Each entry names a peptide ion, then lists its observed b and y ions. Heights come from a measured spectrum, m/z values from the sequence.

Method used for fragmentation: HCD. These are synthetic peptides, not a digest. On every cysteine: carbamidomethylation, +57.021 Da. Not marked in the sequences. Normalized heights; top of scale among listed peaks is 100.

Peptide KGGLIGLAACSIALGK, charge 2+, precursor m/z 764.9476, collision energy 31
147.113 25 y1
186.124 24 b2
204.134 100 y2
317.218 68 y3
356.229 33 b4
388.255 50 y4
391.250 4 b9^2+
469.313 41 b5
514.781 8 b11^2+
526.335 11 b6
588.372 9 y6
606.842 8 b13^2+
639.419 31 b7
710.456 23 b8
748.402 15 y7
781.493 14 b9
819.439 27 y8
890.476 47 y9
941.524 14 b10
1003.560 17 y10
1028.556 61 b11
1060.582 91 y11
1141.640 24 b12
1173.666 35 y12
1212.677 47 b13
1286.750 3 y13
1325.761 24 b14
1343.771 3 y14
1382.782 3 b15
1400.793 16 y15

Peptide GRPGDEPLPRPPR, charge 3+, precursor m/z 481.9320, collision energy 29
175.119 2 y1
214.130 11 b2
306.640 2 b6^2+
311.693 3 y5^2+
355.167 11 b7^2+
369.224 4 y3
411.709 2 b8^2+
416.761 100 y7^2+
481.283 73 y8^2+
483.231 47 b5
538.286 3 b10^2+
538.796 3 y9^2+
567.307 3 y10^2+
612.274 43 b6
615.833 48 y11^2+
622.378 3 y5
822.410 3 b8

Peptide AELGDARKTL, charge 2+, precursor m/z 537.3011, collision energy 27
132.102 1 y1
201.087 56 b2
233.150 7 y2
294.695 2 y5^2+
314.171 7 b3
361.245 2 y3
371.193 1 b4
380.719 13 y7^2+
437.261 100 y8^2+
471.754 17 b9^2+
486.219 3 b5
501.783 19 y9^2+
517.346 3 y4
588.383 24 y5
703.410 12 y6
713.358 2 b7
760.431 71 y7
841.453 10 b8
873.515 59 y8
1002.558 2 y9

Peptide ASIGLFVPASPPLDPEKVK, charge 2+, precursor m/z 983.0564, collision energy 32
147.113 1 y1
159.076 1 b2
246.181 2 y2
329.182 14 b4
374.276 4 y3
442.266 6 b5
511.798 5 y9^2+
555.314 3 y10^2+
589.334 7 b6
600.372 74 y5
639.359 6 y12^2+
688.403 2 b7
688.893 1 y13^2+
715.398 6 y6
925.535 5 y8
1022.588 42 y9
1109.620 11 y10
1180.657 3 y11
1277.710 100 y12
1376.778 10 y13
1523.847 8 y14
1636.931 1 y15

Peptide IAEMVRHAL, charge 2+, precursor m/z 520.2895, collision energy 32
132.102 13 y1
185.128 45 b2
203.139 15 y2
314.171 19 b3
340.198 18 y3
363.708 9 y6^2+
419.224 27 b7^2+
428.229 17 y7^2+
454.742 15 b8^2+
463.747 48 y8^2+
496.299 14 y4
595.367 23 y5
700.381 10 b6
726.408 50 y6
837.440 15 b7
855.451 97 y7
908.477 5 b8
926.488 100 y8

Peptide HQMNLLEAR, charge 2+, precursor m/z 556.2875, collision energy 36
175.119 24 y1
246.156 59 y2
266.125 44 b2
375.199 11 y3
397.165 4 b3
488.283 17 y4
511.208 5 b4
601.367 12 y5
624.292 7 b5
715.410 31 y6
737.376 3 b6
846.450 100 y7
866.419 3 b7
974.509 68 y8